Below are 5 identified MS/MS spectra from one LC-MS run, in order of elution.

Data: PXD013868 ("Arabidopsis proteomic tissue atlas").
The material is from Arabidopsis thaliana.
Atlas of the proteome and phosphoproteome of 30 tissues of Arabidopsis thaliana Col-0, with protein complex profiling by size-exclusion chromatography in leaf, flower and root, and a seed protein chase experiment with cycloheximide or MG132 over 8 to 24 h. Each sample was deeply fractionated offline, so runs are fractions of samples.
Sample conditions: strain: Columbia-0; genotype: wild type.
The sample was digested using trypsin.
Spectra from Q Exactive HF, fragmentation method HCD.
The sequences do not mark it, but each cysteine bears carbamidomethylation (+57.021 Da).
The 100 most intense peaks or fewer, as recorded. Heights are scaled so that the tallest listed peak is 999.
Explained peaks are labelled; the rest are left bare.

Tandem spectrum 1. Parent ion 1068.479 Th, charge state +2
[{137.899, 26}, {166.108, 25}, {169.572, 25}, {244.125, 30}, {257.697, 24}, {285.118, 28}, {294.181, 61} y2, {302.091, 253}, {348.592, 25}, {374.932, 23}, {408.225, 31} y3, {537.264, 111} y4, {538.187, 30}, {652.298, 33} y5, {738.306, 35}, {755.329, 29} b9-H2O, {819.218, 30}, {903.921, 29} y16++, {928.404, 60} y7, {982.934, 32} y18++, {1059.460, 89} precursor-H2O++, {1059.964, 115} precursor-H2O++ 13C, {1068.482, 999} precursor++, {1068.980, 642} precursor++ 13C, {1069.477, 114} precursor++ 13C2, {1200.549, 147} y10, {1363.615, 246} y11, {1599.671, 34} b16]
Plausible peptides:
* GNGTGGESIYGSKFEDENFK, probable, 90%
Mods: none
Theoretical neutral mass: 2134.9443 Da
Backbone bonds with an ion: 9 of 19
Protein's organism: Arabidopsis thaliana
Measured neutral mass: 2134.943 Da

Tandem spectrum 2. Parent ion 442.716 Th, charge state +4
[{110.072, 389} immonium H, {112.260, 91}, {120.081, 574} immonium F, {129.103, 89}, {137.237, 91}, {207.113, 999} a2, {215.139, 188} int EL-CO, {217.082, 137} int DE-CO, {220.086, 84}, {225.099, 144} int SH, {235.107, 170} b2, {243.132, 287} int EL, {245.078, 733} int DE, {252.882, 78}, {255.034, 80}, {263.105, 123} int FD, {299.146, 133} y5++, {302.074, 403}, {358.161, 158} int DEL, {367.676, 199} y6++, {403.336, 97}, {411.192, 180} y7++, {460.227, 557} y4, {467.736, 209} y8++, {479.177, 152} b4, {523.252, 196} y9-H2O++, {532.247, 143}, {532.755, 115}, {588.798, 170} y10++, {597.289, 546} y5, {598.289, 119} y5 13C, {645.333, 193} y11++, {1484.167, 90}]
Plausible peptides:
* SFDELLELSHHGNNR, confident, 99%
Mods: none
Theoretical neutral mass: 1766.8336 Da
Backbone bonds with an ion: 8 of 14
Measured neutral mass: 1766.835 Da

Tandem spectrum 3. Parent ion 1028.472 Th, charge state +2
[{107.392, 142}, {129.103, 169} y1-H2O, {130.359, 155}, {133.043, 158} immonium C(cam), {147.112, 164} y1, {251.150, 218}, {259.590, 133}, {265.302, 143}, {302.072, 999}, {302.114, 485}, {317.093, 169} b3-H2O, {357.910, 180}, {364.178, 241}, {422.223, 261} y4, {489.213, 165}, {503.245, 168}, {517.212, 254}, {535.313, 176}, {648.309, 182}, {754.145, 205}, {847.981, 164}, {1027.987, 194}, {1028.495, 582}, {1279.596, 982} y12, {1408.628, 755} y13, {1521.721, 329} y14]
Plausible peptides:
* SSCSILEGDNSLEELSTSK, probable, 90%
Mods: only the fixed ones
Theoretical neutral mass: 2054.9314 Da
Backbone bonds with an ion: 5 of 18
Measured neutral mass: 2054.929 Da

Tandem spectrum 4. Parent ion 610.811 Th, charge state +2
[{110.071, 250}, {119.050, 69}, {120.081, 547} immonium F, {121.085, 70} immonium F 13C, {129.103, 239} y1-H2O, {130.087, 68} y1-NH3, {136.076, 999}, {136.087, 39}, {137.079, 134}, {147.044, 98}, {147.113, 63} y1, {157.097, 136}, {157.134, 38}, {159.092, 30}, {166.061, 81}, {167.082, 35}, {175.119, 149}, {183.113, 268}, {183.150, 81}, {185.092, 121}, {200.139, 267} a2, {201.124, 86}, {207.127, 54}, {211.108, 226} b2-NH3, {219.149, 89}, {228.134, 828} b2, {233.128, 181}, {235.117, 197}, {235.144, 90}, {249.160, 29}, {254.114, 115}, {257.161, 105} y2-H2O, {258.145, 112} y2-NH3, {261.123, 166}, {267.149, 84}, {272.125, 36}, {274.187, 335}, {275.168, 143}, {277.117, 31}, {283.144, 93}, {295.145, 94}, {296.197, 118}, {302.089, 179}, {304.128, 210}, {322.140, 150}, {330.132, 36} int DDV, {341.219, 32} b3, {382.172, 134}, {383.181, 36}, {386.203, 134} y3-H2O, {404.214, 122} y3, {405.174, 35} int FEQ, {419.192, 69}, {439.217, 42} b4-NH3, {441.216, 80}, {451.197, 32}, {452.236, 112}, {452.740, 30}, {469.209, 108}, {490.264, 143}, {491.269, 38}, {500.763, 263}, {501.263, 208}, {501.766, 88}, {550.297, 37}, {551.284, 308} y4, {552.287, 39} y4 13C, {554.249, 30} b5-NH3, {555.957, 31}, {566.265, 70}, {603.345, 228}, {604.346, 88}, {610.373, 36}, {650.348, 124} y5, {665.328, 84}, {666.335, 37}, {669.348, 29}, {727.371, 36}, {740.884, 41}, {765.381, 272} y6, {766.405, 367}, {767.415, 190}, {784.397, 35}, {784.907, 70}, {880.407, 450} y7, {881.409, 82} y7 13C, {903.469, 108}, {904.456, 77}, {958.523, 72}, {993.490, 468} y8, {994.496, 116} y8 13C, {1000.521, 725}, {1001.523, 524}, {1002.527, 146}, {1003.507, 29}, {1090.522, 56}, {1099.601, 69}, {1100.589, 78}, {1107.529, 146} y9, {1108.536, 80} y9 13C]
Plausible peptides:
* LNLDDVFEQK, confident, 99%
Mods: none
Theoretical neutral mass: 1219.6085 Da
Backbone bonds with an ion: 8 of 9
Protein's organism: Arabidopsis thaliana
Measured neutral mass: 1219.607 Da

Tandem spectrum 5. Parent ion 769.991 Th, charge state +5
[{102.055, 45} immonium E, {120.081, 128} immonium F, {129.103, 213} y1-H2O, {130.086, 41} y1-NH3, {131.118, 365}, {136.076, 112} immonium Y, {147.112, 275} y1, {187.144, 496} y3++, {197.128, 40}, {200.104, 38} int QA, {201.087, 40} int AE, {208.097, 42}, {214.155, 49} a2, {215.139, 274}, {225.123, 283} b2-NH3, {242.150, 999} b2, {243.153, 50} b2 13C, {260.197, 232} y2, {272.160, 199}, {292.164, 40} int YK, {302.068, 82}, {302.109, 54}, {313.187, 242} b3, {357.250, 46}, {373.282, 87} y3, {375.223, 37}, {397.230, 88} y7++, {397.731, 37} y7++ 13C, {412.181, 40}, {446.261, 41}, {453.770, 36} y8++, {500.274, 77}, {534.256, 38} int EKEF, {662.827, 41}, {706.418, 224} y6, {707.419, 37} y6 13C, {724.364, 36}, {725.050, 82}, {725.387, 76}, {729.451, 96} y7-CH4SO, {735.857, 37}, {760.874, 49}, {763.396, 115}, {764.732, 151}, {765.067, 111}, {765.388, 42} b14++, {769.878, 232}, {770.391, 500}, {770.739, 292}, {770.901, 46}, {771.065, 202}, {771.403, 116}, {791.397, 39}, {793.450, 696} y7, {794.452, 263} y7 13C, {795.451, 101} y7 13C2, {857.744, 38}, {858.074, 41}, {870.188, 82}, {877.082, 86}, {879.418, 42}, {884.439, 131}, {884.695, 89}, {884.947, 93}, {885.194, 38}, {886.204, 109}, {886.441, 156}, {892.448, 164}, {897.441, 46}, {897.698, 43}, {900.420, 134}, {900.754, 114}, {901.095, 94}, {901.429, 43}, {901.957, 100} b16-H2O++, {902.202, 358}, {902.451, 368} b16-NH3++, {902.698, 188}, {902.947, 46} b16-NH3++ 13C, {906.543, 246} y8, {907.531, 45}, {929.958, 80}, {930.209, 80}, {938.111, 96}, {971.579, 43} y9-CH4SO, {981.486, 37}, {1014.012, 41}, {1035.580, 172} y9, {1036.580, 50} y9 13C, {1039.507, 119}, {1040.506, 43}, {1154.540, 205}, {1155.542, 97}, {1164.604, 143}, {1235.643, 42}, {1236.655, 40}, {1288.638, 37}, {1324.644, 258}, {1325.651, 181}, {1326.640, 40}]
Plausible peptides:
* IQAGPADKPM(ox)IYVEYKGEEKEFAAEEISSM(ox)VLIK, probable, 90%
Mods: oxidation on M10 and oxidation on M30
Theoretical neutral mass: 3844.9155 Da
Backbone bonds with an ion: 10 of 33
Measured neutral mass: 3844.919 Da
Apparently also in the isolation window: TIGLDFEGM(ox)IADIK, 2+, precursor 769.89. Ions: b2 215.139, b3 272.160, y3 375.223, y4 446.261, b5 500.274, y8 892.448, y9 1039.507, y10 1154.540, y12 1324.644